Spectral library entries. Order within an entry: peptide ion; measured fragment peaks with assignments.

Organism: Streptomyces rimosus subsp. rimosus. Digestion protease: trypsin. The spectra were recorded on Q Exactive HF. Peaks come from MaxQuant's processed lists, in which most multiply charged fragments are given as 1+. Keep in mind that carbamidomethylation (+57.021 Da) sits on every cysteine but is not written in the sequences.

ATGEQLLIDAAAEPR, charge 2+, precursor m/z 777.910
> [110.072, 540]
> [120.081, 756]
> [136.076, 472]
> [145.097, 660] a2
> [155.082, 640] b2-H2O
> [159.076, 567] internal TG
> [173.092, 1069] b2
> [175.119, 1428] y1
> [187.072, 1639] internal GE
> [212.103, 1213] b3-H2O
> [217.136, 472]
> [242.150, 648] internal QL
> [245.130, 673]
> [255.146, 705] y2-NH3
> [258.109, 692] internal EQ
> [272.172, 5688] y2
> [288.119, 692] internal TGE
> [315.131, 1726] internal GEQ
> [331.162, 638] a4
> [341.146, 625] b4-H2O
> [358.213, 496]
> [359.158, 964] b4
> [376.183, 505]
> [383.192, 538]
> [401.215, 764] y3
> [416.178, 553] internal TGEQ
> [420.248, 438]
> [428.214, 746] internal GEQL
> [436.222, 677]
> [469.206, 531] b5-H2O
> [472.251, 1372] y4
> [487.216, 947] b5
> [529.265, 526]
> [543.290, 1523] y5
> [555.278, 850]
> [572.306, 507] a6
> [582.290, 889] b6-H2O
> [600.301, 1385] b6
> [614.328, 4795] y6
> [626.327, 958]
> [668.366, 536]
> [695.371, 912] b7-H2O
> [709.364, 552]
> [710.367, 653]
> [713.384, 782] b7
> [729.354, 7241] y7
> [818.416, 612]
> [824.393, 1267]
> [826.430, 442]
> [842.438, 9971] y8
> [846.395, 422]
> [863.403, 473]
> [919.466, 548]
> [955.521, 10000] y9
> [1068.607, 5244] y10
> [1070.502, 623]
> [1079.500, 1332]
> [1081.527, 832]
> [1148.535, 1638]
> [1176.598, 669]
> [1178.642, 776]
> [1178.657, 539] y11-H2O
> [1196.670, 2151] y11
> [1382.734, 813] y13
P(correct): 0.99

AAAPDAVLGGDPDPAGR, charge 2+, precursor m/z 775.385
> [110.072, 1138]
> [120.081, 501]
> [129.103, 1093]
> [130.086, 359]
> [136.062, 366]
> [136.076, 1104]
> [141.102, 463]
> [143.082, 1685] b2
> [147.112, 623]
> [152.056, 437]
> [169.098, 1067]
> [175.120, 966] y1
> [185.092, 649]
> [187.107, 566]
> [189.087, 451]
> [213.088, 2633]
> [214.119, 402] b3
> [217.083, 451]
> [218.151, 1064]
> [230.114, 518]
> [266.151, 426]
> [270.110, 1210] internal GDP
> [272.177, 354]
> [284.125, 5000] internal APD
> [301.154, 419]
> [327.169, 359]
> [345.178, 686]
> [355.163, 1195] internal AAPD
> [355.198, 1211]
> [383.194, 2756] internal PDAV
> [387.167, 672]
> [400.232, 9272] y4
> [405.178, 1586]
> [433.173, 685]
> [442.231, 10000]
> [454.231, 776]
> [468.285, 586]
> [476.217, 362]
> [496.280, 596] internal PDAVL
> [497.239, 768] b6
> [501.269, 6411]
> [525.268, 774]
> [547.306, 496]
> [567.312, 582]
> [596.310, 788] b7
> [600.336, 1643]
> [612.312, 7078] y6
> [633.253, 472]
> [700.410, 435]
> [725.352, 596]
> [732.328, 653]
> [784.365, 1062] y8
> [828.446, 530]
> [829.449, 671]
> [841.383, 5748] y9
> [899.487, 862]
> [900.491, 1401]
> [937.435, 355] y10-NH3
> [954.469, 6340] y10
> [1053.534, 1886] y11
> [1120.560, 858]
> [1124.570, 1020] y12
> [1332.660, 936]
> [1336.654, 1734] y14
P(correct): 0.99

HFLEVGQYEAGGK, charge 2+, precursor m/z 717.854
> [100.077, 276]
> [101.072, 354] Q immonium
> [110.072, 5498] H immonium
> [120.081, 593] F immonium
> [129.103, 1057] y1-H2O
> [130.086, 399] y1-NH3
> [136.076, 393] Y immonium
> [138.066, 305]
> [145.098, 385]
> [147.113, 627] y1
> [155.082, 609]
> [158.092, 214] internal GQ-CO
> [173.093, 522]
> [175.119, 1272]
> [186.088, 205] internal GQ
> [186.124, 209] y2-H2O
> [191.093, 266]
> [200.103, 442]
> [201.124, 202]
> [204.135, 333] y2
> [210.026, 957]
> [223.156, 331]
> [226.119, 793]
> [244.130, 250] y3-NH3
> [251.151, 314]
> [257.141, 2170] a2
> [261.157, 984] y3
> [285.135, 2693] b2
> [332.194, 881] y4
> [333.156, 179]
> [380.208, 1147] b3-H2O
> [398.220, 296] b3
> [443.227, 181] y5-H2O
> [461.237, 469] y5
> [490.262, 194]
> [527.263, 635] b4
> [624.301, 537] y6
> [626.332, 375] b5
> [644.337, 2893]
> [699.364, 226]
> [700.374, 361]
> [781.398, 490]
> [809.382, 1153] y8
> [811.403, 269]
> [861.491, 733]
> [861.974, 337]
> [908.442, 743] y9
> [918.503, 402]
> [960.471, 574]
> [990.530, 226]
> [1002.518, 390]
> [1037.487, 879] y10
> [1103.562, 321]
> [1150.577, 1978] y11
> [1296.672, 224]
> [1297.658, 1016] y12
> [1341.759, 364]
> [1369.761, 522]
> [1416.711, 506]
> [1433.758, 10000]
> [1608.857, 1028]
> [1836.983, 752]
> [1907.026, 1279]
> [1978.071, 999]
P(correct): 0.99

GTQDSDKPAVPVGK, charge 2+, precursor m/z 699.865
> [101.072, 2020] Q immonium
> [106.045, 241]
> [113.071, 239]
> [129.103, 2375] y1-H2O
> [130.087, 493] y1-NH3
> [131.081, 435] a2
> [141.066, 985] b2-H2O
> [147.113, 1038] y1
> [159.077, 593] b2
> [169.097, 316] internal PA
> [169.134, 933] internal VP-CO
> [175.119, 263]
> [186.124, 1088] y2-H2O
> [187.108, 232] y2-NH3
> [191.078, 197]
> [191.097, 184]
> [197.129, 676] internal VP
> [204.135, 6060] y2
> [244.094, 710] internal QD
> [254.149, 769] internal PVG
> [268.167, 737] internal PAV
> [269.125, 812] b3-H2O
> [272.162, 242]
> [275.172, 274]
> [303.204, 1003] y3
> [313.187, 649]
> [351.238, 187]
> [382.244, 561] y4-H2O
> [384.152, 244] b4-H2O
> [388.254, 311]
> [396.262, 894] internal KPAV
> [400.256, 10000] y4
> [402.162, 590] b4
> [489.192, 216] b5
> [499.321, 337] y5
> [511.288, 337]
> [556.803, 239] y11 2+
> [586.209, 518] b6-H2O
> [598.319, 897]
> [604.221, 378] b6
> [635.351, 209]
> [667.416, 2876] y7
> [671.357, 180] y13 2+
> [690.866, 484] p-H2O 2+
> [691.358, 247] p-NH3 2+
> [713.349, 1137]
> [714.335, 233]
> [732.319, 320] b7
> [795.508, 824] y8
> [823.380, 197]
> [824.377, 396]
> [841.404, 250]
> [900.400, 569] b9
> [910.534, 357] y9
> [971.475, 357] a10
> [981.460, 463] b10-H2O
> [982.464, 500] b10-NH3
> [997.578, 850] y10
> [999.474, 3650] b10
> [1096.522, 192] b11
> [1112.594, 1091] y11
> [1195.592, 572] b12
> [1223.639, 947] y12-NH3
> [1240.660, 883] y12
P(correct): 0.99